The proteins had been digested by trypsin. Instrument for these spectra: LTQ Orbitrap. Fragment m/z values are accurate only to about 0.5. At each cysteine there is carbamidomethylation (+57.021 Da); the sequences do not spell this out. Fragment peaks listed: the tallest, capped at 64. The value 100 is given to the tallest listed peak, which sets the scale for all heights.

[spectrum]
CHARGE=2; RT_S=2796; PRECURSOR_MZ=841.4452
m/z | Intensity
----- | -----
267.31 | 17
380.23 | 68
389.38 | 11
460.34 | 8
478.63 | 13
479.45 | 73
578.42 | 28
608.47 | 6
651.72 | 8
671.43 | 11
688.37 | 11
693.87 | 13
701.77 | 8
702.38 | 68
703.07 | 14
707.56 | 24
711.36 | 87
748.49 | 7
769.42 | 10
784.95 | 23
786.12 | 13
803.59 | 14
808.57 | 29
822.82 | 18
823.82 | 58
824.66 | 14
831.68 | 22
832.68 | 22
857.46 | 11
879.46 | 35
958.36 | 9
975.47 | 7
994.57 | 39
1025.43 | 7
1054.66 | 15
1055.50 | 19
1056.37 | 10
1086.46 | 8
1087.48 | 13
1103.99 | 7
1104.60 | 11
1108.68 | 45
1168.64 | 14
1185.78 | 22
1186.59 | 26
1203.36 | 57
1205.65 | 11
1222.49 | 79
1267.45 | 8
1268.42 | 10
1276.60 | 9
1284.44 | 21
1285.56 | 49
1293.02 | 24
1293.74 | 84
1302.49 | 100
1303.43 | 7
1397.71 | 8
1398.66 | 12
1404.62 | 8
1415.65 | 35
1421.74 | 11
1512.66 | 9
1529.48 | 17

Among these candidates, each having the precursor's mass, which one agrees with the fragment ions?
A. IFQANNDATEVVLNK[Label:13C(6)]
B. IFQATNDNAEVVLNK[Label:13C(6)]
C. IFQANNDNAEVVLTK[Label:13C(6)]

The answer is A. How many b and y ions does each candidate match? 24 for A, 18 for B and 13 for C.

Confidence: 99%
Assigned peaks: y2 at 267.31 | y3 at 380.23 | b3 at 389.38 | b4 at 460.34 | y4 at 479.45 | y5 at 578.42 | b6-NH3 at 671.43 | b6 at 688.37 | y6 at 707.56 | y13^2 at 711.36 | y14^2 at 784.95 | b7 at 803.59 | y7 at 808.57 | precursor-H2O^2 at 832.68 | b8-NH3 at 857.46 | y8 at 879.46 | b9-NH3 at 958.36 | b9 at 975.47 | y9 at 994.57 | b10-H2O at 1086.46 | b10-NH3 at 1087.48 | b10 at 1104.60 | y10 at 1108.68 | b11-NH3 at 1186.59 | b11 at 1203.36 | y11-NH3 at 1205.65 | y11 at 1222.49 | y12-NH3 at 1276.60 | b12-NH3 at 1285.56 | y12 at 1293.74 | b12 at 1302.49 | b12 13C at 1303.43 | b13-H2O at 1397.71 | b13-NH3 at 1398.66 | b13 at 1415.65 | y13 at 1421.74 | b14-NH3 at 1512.66